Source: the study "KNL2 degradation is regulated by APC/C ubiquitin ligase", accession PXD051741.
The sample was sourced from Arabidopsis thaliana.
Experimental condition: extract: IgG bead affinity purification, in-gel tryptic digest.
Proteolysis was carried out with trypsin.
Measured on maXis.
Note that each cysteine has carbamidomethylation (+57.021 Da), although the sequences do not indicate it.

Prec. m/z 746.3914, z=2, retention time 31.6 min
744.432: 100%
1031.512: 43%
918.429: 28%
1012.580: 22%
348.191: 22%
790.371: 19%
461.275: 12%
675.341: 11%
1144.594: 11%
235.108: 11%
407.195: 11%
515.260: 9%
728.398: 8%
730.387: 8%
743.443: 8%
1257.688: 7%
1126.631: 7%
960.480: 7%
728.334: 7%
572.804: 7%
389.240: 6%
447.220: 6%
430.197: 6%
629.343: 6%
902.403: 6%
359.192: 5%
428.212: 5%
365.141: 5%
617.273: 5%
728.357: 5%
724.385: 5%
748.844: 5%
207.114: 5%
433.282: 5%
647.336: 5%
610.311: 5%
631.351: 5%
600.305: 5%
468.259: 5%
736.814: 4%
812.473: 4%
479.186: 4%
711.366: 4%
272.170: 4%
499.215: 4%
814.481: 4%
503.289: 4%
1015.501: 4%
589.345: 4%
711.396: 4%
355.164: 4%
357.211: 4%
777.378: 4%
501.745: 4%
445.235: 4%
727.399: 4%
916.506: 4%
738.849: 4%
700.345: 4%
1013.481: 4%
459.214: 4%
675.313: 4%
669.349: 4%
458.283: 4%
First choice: YAILLQDEENRK (99%)
Modifications: none
Share of listed intensity explained: 33%
Backbone bonds with an ion: 6 of 11
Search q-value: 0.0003
Observed mass: 1490.768 Da
Order not fixed by the main ion series: Y1-A2, E8-K12
Fragment annotation:
m/z 207.11: a2
m/z 235.11: b2
m/z 348.19: b3
m/z 433.28: a4
m/z 461.28: b4
m/z 572.80: y9++
m/z 629.34: y10++
m/z 675.34: y5
m/z 790.37: y6
m/z 918.43: y7
m/z 1031.51: y8
m/z 1144.59: y9
m/z 1257.69: y10